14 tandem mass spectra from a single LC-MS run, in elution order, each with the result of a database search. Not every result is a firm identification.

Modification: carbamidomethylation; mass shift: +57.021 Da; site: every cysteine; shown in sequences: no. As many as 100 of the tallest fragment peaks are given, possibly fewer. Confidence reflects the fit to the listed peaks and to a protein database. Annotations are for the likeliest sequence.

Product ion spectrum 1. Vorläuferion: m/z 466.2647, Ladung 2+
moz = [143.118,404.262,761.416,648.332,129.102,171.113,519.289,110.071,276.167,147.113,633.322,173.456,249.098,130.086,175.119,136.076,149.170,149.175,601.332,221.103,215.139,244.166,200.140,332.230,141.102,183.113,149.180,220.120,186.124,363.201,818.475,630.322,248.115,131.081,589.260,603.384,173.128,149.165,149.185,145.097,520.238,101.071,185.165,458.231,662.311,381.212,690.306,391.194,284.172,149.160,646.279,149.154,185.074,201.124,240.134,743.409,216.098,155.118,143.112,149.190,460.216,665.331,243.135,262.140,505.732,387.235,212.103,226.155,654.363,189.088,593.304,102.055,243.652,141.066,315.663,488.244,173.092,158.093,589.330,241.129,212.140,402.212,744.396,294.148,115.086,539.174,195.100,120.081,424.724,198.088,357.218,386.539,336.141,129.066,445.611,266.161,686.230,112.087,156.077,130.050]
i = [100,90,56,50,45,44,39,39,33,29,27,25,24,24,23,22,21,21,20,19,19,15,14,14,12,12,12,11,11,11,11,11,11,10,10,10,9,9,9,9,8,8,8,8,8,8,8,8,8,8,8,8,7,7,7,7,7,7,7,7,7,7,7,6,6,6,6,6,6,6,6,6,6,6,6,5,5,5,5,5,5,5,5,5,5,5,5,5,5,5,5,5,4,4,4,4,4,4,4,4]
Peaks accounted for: y1+ (147.113) | y3+ (404.262) | y4+ (519.289) | y5+ (648.332) | y6+ (761.416) | y6++ (381.212) | b2+ (171.113) | y1-H2O+ (129.102) | y1-NH3+ (130.086) | y3-NH3+ (387.235) | y5-H2O+ (630.322) | y5-H2O++ (315.663) | y6-H2O+ (743.409) | y6-NH3+ (744.396) | a2+ (143.118) | imm. E (102.055) | imm. R-NH3 (112.087)
Top hit: AVLEDTRK 85%; something unlisted 15%
Mods: none
Theoretical neutral mass: 930.5134 Da
Error: +1.5 ppm
Bond coverage: 5 of 7
Species: Fusobacterium nucleatum

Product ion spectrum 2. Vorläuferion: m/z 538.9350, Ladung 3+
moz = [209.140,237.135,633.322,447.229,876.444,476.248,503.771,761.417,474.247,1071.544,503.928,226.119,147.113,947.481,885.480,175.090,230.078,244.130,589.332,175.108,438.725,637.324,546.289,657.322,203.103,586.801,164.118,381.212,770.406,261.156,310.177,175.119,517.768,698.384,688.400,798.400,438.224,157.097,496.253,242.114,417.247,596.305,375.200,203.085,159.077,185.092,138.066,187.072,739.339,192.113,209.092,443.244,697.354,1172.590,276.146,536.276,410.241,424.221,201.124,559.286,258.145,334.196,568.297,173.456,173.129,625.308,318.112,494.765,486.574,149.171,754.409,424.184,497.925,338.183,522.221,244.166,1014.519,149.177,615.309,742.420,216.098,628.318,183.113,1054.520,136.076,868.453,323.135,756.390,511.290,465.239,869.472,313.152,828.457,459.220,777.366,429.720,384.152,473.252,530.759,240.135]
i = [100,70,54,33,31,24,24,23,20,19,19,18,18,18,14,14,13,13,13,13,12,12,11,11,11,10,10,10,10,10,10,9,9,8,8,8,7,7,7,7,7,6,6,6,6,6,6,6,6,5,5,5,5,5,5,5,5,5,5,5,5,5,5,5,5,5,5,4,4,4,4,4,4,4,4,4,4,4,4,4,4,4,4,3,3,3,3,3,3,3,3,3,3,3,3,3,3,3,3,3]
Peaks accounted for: -
Top hit: none found
A peptide near this m/z would explain some peaks: MADKSEIER/2 at m/z 539.76, with y1+ (175.119) | b2+ (203.085) | b3+ (318.112) | y3+ (417.247) | y4+ (546.289) | y5+ (633.322) | y6+ (761.417) | y7+ (876.444) | y8+ (947.481)

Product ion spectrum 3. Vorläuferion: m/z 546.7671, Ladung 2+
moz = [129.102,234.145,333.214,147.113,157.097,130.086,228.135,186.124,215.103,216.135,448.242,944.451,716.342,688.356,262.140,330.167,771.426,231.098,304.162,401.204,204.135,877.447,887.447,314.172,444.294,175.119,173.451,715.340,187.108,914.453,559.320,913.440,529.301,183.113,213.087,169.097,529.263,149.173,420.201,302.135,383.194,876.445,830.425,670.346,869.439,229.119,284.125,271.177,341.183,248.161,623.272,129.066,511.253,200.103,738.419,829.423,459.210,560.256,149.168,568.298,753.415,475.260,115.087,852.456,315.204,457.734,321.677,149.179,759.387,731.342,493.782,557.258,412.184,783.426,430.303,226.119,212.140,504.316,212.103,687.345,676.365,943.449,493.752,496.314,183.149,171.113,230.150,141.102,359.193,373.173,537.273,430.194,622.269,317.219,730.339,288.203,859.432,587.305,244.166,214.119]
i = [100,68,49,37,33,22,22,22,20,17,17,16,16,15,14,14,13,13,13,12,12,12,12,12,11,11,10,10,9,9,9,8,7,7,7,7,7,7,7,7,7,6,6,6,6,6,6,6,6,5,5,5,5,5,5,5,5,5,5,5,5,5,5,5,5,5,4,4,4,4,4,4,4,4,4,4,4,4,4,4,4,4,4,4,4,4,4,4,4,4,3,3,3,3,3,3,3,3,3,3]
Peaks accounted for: -
Top hit: no reliable match

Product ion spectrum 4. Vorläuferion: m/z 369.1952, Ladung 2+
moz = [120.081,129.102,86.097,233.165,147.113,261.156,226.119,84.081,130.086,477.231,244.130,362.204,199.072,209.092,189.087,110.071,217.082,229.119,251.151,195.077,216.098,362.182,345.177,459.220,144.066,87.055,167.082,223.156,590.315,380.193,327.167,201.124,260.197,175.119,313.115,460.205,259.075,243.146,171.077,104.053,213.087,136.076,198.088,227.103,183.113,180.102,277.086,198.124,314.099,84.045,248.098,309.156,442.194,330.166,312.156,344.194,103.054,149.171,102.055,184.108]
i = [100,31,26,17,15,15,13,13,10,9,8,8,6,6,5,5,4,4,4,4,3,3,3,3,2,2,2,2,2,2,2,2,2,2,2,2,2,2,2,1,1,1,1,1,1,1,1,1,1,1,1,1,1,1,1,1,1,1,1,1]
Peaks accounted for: y1+ (147.113) | y3+ (261.156) | y4+ (362.204) | b2+ (229.119) | b4+ (477.231) | y1-H2O+ (129.102) | y1-NH3+ (130.086) | y3-H2O+ (243.146) | y3-NH3+ (244.130) | y4-H2O+ (344.194) | y4-NH3+ (345.177) | b4-H2O+ (459.220) | a2+ (201.124) | internal-TGG-H2O (198.088) | internal-TGG (216.098) | imm. K-NH3 (84.081) | imm. L/I (86.097) | imm. F (120.081)
Top hit: IDFTGGK 40%; something unlisted 60%

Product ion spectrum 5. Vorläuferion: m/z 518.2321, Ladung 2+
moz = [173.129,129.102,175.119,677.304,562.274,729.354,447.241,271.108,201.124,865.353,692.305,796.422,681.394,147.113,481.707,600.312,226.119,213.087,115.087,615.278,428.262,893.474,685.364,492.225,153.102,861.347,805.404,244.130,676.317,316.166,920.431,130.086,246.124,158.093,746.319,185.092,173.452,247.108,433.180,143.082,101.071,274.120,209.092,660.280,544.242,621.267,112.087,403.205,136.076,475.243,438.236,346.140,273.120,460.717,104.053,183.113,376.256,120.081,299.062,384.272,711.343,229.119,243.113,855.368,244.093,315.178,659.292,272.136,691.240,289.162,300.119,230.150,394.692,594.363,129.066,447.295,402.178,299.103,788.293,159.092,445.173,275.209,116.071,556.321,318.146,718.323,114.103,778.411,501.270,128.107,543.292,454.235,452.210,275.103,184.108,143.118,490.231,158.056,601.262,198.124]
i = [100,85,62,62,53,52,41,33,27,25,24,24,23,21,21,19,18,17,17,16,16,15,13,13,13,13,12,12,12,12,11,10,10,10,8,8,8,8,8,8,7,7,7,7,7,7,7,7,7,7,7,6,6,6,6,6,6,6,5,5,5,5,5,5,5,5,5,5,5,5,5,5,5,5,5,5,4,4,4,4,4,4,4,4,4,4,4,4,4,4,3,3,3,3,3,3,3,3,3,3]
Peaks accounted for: -
Top hit: none found

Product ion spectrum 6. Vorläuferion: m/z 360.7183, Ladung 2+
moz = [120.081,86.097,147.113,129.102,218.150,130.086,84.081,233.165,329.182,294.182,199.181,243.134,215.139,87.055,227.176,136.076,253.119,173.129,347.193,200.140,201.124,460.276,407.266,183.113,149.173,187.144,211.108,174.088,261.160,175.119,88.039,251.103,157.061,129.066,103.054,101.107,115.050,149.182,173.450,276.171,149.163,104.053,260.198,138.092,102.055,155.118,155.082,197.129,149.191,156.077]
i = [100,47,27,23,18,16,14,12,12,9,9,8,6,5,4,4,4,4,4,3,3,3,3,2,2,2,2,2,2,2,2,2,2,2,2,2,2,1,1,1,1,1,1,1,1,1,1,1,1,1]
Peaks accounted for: -
Top hit: not identified

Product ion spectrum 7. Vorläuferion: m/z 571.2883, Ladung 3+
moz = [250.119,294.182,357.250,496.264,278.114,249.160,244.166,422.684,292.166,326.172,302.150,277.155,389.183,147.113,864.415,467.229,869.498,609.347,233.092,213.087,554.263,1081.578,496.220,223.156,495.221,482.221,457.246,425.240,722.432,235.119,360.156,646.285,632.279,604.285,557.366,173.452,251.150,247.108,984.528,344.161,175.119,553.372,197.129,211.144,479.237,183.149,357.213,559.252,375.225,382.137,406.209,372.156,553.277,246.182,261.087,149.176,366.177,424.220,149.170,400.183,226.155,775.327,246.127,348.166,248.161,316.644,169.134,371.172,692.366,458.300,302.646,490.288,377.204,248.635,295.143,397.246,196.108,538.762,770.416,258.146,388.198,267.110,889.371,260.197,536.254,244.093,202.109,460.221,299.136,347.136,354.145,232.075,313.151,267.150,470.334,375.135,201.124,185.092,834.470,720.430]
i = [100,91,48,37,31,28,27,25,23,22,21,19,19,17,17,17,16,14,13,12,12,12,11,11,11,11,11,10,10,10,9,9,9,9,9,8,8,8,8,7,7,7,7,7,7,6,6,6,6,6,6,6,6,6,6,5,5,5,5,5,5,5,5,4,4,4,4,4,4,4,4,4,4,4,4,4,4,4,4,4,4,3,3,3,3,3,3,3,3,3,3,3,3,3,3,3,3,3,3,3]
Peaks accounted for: -
Top hit: no peptide assigned

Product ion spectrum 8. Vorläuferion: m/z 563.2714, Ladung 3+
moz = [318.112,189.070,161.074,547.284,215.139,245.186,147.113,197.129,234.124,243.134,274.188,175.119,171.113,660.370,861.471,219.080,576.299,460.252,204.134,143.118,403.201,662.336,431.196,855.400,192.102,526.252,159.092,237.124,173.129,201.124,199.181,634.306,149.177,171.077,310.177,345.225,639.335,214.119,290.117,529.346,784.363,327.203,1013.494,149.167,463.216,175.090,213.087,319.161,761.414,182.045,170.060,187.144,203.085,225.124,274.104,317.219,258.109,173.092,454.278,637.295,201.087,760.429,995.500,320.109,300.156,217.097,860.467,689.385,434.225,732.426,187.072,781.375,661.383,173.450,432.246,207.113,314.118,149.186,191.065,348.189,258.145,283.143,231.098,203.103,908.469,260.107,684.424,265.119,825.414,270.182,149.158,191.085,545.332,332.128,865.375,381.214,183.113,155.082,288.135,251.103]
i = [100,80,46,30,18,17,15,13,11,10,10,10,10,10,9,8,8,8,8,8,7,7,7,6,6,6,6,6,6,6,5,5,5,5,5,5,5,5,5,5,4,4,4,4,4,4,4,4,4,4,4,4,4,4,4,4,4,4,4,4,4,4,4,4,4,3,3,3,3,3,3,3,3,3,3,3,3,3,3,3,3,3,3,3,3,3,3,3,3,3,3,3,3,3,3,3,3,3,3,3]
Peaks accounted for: y1+ (175.119) | y2+ (274.188) | y4+ (460.252) | y5+ (547.284) | y6+ (660.370) | b6+ (865.375) | a2+ (288.135) | imm. W (159.092)
Top hit: WEKYEEYLSGEVR 75%; something unlisted 25%

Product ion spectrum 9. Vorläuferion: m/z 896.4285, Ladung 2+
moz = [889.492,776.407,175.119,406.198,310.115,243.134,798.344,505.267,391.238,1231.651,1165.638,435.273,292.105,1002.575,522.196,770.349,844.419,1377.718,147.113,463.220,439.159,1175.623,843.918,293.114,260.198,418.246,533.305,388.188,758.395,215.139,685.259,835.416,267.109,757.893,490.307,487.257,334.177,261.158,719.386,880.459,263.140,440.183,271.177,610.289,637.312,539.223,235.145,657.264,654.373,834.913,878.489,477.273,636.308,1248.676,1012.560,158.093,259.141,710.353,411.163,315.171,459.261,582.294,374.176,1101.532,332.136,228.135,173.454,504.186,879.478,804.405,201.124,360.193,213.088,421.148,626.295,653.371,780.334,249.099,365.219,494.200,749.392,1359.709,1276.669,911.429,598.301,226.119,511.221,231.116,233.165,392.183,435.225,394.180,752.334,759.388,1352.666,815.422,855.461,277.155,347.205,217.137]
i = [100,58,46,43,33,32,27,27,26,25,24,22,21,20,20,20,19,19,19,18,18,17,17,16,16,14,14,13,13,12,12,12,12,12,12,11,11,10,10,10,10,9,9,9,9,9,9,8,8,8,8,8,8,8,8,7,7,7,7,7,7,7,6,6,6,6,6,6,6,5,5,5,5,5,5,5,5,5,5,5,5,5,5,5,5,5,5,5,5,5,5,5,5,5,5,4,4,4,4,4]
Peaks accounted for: -
Top hit: not identified

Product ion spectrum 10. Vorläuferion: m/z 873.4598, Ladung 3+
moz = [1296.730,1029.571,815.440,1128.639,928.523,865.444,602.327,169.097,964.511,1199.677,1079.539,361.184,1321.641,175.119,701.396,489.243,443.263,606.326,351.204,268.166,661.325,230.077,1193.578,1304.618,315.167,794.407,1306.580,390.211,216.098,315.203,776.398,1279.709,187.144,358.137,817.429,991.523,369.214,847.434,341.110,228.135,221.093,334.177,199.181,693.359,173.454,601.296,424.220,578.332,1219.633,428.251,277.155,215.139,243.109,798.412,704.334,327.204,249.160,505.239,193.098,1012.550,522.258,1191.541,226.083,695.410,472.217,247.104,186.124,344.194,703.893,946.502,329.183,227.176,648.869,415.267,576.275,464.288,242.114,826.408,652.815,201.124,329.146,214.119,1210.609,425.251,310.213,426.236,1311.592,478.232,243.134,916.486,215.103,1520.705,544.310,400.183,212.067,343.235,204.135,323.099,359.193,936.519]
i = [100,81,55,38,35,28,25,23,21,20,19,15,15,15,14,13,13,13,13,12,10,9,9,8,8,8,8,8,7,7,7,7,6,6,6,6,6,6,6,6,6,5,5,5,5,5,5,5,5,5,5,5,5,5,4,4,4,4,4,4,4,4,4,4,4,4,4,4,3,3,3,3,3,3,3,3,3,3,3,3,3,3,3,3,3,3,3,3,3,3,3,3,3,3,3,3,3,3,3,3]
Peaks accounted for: y1+ (175.119) | y3+ (361.184) | y4+ (489.243) | y5+ (602.327) | y6+ (701.396) | y6++ (351.204) | y7+ (815.440) | y8+ (928.523) | y9+ (1029.571) | y10+ (1128.639) | y11+ (1199.677) | y12+ (1296.730) | y12++ (648.869) | b3+ (344.194) | b4+ (443.263) | b5+ (606.326) | b6+ (693.359) | b7+ (794.407) | b8+ (865.444) | b9+ (964.511) | b10+ (1079.539) | b11+ (1193.578) | b12+ (1321.641) | b12++ (661.325) | y4-NH3+ (472.217) | y7-NH3+ (798.412) | y9-NH3+ (1012.550) | y12-NH3+ (1279.709) | y13-H2O++ (703.893) | b4-H2O+ (425.251) | b4-NH3+ (426.236) | b7-H2O+ (776.398) | b8-H2O+ (847.434) | b8-H2O++ (424.220) | b9-H2O+ (946.502) | b12-NH3+ (1304.618) | b12-NH3++ (652.815) | a4+ (415.267) | a5+ (578.332) | a9+ (936.519) | internal-PA (169.097) | internal-NV-CO (186.124) | internal-TI-CO (187.144) | internal-VT (201.124) | internal-NV (214.119) | internal-VD (215.103) | internal-TI (215.139) | internal-SQ (216.098) | internal-QV (228.135) | internal-DN (230.077) | internal-NQ (243.109) | internal-PAV (268.166) | internal-SQV (315.167) | internal-INV (327.204) | internal-VDN (329.146) | internal-TIN (329.183) | internal-DNQ (358.137) | internal-STAV (359.193) | internal-PAVT (369.214) | internal-AVDN (400.183) | internal-VTIN (428.251) | internal-SQVY (478.232)
Top hit: KSQVYSTAVDNQPAVTINVLQGER with an M+1 precursor 90%
Mods: none
Theoretical neutral mass: 2616.3507 Da
Bond coverage: 20 of 23

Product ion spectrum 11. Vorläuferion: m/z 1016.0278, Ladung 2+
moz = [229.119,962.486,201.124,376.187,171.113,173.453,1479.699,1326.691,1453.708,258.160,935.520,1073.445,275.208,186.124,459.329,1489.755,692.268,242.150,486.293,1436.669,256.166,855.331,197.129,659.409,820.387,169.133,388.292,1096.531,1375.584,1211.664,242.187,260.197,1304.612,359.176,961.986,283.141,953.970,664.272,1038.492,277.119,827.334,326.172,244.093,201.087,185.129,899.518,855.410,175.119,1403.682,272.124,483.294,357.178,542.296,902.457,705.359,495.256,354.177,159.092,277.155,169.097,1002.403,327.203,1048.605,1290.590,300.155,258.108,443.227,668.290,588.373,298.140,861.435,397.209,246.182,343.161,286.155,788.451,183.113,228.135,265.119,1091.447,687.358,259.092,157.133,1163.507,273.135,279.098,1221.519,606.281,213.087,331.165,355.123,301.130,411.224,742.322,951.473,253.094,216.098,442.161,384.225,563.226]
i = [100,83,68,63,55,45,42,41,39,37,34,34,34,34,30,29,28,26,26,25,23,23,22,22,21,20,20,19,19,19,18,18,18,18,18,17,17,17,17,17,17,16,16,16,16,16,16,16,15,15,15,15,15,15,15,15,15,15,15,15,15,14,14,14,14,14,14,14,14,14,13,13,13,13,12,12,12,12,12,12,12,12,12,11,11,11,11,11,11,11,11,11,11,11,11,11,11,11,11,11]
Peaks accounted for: -
Top hit: no reliable match

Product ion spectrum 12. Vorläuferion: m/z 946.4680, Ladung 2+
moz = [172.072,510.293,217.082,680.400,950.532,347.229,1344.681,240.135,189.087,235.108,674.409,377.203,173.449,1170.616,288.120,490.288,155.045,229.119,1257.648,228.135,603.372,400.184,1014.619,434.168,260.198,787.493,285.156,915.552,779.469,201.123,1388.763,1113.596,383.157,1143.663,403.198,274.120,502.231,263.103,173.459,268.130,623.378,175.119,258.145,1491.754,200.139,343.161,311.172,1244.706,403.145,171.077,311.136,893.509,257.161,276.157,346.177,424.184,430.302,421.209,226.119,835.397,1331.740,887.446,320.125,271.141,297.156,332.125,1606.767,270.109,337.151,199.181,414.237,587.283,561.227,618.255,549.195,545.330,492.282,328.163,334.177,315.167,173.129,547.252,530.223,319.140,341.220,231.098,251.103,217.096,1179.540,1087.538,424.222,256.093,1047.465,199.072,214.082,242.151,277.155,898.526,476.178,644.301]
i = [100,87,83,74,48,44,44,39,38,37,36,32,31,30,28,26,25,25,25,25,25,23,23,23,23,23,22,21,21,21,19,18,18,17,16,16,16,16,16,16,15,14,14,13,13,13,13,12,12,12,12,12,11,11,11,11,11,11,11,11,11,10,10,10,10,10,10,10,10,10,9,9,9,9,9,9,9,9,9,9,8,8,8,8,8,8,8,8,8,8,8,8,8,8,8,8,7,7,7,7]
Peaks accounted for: -
Top hit: unidentified
A peptide near this m/z would explain some peaks: GNIDFSSGYGNVGIYSIK/2 at m/z 945.97, with b2+ (172.072) | y2+ (260.198) | b3+ (285.156) | y3+ (347.229) | b4+ (400.184) | y4+ (510.293) | b5+ (547.252) | y5+ (623.378) | y6+ (680.400) | y7+ (779.469) | y8+ (893.509) | y9+ (950.532) | y10+ (1113.596) | y11+ (1170.616) | y12+ (1257.648) | y13+ (1344.681) | y14+ (1491.754) | y15+ (1606.767)

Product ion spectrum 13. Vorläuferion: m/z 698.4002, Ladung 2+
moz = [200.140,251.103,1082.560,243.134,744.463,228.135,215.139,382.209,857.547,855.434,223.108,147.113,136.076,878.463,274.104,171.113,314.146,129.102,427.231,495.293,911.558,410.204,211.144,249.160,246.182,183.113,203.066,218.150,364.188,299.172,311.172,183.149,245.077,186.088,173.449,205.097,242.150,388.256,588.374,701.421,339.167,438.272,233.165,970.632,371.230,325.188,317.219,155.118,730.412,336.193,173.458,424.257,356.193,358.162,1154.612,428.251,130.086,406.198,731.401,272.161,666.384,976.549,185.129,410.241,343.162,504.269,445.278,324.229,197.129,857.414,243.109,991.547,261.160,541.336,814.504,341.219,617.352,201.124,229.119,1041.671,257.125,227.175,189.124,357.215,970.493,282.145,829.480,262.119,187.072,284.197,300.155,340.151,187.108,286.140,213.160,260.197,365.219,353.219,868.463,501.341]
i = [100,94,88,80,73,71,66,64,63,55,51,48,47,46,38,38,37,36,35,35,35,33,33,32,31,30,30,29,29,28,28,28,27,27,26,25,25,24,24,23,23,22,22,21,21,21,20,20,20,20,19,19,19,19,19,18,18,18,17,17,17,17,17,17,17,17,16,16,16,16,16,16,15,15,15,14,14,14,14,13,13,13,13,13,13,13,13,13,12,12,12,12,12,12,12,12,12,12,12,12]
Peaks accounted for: -
Top hit: unassigned
A peptide near this m/z would explain some peaks: NIANRIEGVDVPLLNLDVK/3 at m/z 698.07, with y1+ (147.113) | b2+ (228.135) | y2+ (246.182) | b3+ (299.172) | y6+ (701.421) | y7+ (814.504) | b8+ (868.463) | y8+ (911.558) | b10+ (1082.560)

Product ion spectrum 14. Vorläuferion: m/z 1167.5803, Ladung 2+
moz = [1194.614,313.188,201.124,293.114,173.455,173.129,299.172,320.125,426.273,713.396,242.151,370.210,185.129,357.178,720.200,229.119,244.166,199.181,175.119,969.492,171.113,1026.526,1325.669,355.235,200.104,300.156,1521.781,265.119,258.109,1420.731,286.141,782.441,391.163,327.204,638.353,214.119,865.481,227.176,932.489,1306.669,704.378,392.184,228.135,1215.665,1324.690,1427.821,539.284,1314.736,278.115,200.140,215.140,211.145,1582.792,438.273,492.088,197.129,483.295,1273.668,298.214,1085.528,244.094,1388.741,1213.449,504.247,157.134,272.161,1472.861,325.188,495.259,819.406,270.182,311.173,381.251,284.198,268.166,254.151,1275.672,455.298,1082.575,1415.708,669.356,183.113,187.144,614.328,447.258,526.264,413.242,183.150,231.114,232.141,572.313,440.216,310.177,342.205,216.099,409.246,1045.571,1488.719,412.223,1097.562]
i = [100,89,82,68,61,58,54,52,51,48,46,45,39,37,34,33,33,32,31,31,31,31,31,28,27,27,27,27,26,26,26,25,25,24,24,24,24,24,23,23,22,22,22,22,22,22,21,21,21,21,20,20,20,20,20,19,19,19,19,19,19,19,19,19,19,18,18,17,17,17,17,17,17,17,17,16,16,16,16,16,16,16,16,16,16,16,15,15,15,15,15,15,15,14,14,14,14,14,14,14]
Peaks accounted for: y2+ (310.177) | y4+ (539.284) | y5+ (638.353) | y8+ (865.481) | y13+ (1324.690) | b3+ (320.125) | b5+ (504.247) | y21-NH3++ (1085.528)
Top hit: FGDIAMFDIGATMVGGIVQTYK 65%; something unlisted 35%

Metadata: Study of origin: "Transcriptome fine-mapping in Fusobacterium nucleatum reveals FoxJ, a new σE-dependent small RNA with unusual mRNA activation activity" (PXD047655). The origin of the sample is Fusobacterium nucleatum subsp. nucleatum ATCC 23726. Gel band excision with in-gel trypsin digestion, or reduction/alkylation, acetone precipitation, Lys-C/trypsin digestion of total protein; nanoLC-MS/MS on Orbitrap Fusion ETD with EASY-nLC 1000; MaxQuant label-free quantification. Sample conditions: strain: ATCC 23726; material: cells; genome: NZ_CP028109.1. Protease: trypsin. Instrument = Orbitrap Fusion; fragmentation = HCD.